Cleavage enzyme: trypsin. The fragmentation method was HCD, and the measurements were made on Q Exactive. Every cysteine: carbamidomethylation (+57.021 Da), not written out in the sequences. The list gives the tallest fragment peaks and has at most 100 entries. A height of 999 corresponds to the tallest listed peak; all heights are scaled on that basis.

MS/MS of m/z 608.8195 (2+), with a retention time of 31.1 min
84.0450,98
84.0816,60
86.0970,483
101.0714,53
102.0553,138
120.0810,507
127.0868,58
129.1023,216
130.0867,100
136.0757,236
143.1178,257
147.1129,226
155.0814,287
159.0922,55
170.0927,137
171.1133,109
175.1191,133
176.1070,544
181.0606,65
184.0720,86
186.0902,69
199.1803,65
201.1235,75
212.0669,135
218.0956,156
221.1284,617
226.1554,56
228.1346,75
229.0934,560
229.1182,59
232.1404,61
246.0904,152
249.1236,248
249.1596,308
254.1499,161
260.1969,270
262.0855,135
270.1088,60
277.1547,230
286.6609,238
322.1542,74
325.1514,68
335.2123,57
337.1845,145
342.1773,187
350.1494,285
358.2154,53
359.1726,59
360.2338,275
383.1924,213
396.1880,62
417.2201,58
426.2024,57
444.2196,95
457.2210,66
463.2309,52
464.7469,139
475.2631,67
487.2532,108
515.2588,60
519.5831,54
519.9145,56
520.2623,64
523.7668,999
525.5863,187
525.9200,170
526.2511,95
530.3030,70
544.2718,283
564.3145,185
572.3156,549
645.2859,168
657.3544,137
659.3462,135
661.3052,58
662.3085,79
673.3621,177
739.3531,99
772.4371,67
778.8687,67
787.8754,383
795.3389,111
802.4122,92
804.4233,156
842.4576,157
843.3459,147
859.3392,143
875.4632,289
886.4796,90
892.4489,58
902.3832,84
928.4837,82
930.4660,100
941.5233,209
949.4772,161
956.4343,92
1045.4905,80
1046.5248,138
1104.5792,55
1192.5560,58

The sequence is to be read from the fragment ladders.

From precursor m/z 608.8195 and charge 2+, the neutral mass comes to 1215.624 Da.

y series | from C-terminus | start H2O + H+ (19.018):
y1 147.1129: +128.0951 = K
y ion 487.2532: +340.1403 = residues not identified by this step
y ion 544.2718: +57.0186 = G
y ion 657.3544: +113.0826 = L/I
y ion 804.4233: +147.0689 = F
y ion 875.4632: +71.0399 = A
End of the y ladder to MH+: 341.17 = residues not identified by this step

b ions in order from the N-terminus, measured from a proton (1.007):
b2 229.0934: +228.0861 = maybe M + P, or N + N; order not shown
b3 342.1773: +113.0839 = L/I
b ion 673.3621: +331.1848 = residues not identified by this step

Partial sequence: [228.0861 Da]LAFLG[340.1403 Da]K. I and L are not distinguished.

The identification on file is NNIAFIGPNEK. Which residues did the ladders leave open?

NN weighs 228.086, for the gap of 228.0861.
PNE weighs 340.138, for the gap of 340.1403.
The peptide's calculated mass is 1215.625 Da.

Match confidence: 99%
Annotation: [(229.0934, "b2"), (120.0810, "F immonium"), (86.0970, "L/I immonium"), (875.4632, "y8"), (544.2718, "y5"), (147.1129, "y1"), (129.1023, "y1-18"), (342.1773, "b3"), (673.3621, "b6"), (804.4233, "y7"), (102.0553, "E immonium"), (657.3544, "y6"), (212.0669, "b2-17"), (487.2532, "y4"), (130.0867, "y1-17"), (84.0450, "E-18 immonium"), (325.1514, "b3-17"), (396.1880, "b4-17"), (84.0816, "K-17 immonium")]